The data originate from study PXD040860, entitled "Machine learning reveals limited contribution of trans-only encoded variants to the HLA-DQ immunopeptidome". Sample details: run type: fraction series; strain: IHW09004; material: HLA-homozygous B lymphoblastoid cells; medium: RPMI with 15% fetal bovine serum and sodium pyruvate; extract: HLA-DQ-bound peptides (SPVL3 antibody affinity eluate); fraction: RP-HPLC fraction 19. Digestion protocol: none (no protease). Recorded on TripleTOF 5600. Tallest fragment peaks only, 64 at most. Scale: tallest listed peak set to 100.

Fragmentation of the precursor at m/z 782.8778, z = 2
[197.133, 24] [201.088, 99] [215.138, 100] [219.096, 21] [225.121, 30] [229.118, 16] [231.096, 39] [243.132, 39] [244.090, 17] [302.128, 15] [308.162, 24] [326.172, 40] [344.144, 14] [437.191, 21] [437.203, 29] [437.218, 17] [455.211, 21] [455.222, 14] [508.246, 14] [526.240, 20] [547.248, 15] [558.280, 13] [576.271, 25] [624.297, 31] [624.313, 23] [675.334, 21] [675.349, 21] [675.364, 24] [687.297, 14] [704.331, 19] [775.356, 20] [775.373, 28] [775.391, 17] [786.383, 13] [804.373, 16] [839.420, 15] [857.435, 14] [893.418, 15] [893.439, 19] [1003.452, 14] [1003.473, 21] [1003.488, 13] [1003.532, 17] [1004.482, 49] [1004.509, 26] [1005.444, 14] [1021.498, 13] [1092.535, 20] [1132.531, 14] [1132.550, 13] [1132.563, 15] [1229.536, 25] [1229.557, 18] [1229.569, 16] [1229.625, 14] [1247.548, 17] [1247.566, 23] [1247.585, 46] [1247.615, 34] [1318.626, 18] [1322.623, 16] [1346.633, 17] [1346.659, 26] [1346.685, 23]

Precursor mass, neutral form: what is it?
By the relation M = (m/z − 1.00728) × 2, M is 1563.741 Da.

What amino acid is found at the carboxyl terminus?
Alanine, A.

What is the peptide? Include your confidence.
ELTEAQKGFQDVEA
Assignment confidence: confident, 99%
Could also be: none

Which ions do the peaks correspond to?
201.088 → y2-H2O
215.138 → a2
219.096 → y2
225.121 → b2-H2O
229.118 → int VE
231.096 → int TE
243.132 → b2
326.172 → b3-H2O
344.144 → int DVE
455.211 → b4-H2O
558.280 → b10-NH3(2+)
624.297 → b11(2+)
839.420 → b8-H2O
857.435 → b8
893.439 → y8
1003.488 → y9-H2O
1004.482 → y9-NH3
1004.509 → b9
1021.498 → y9
1092.535 → y10
1132.563 → b10
1229.569 → b11-H2O
1247.585 → b11
1322.623 → y12
1346.659 → b12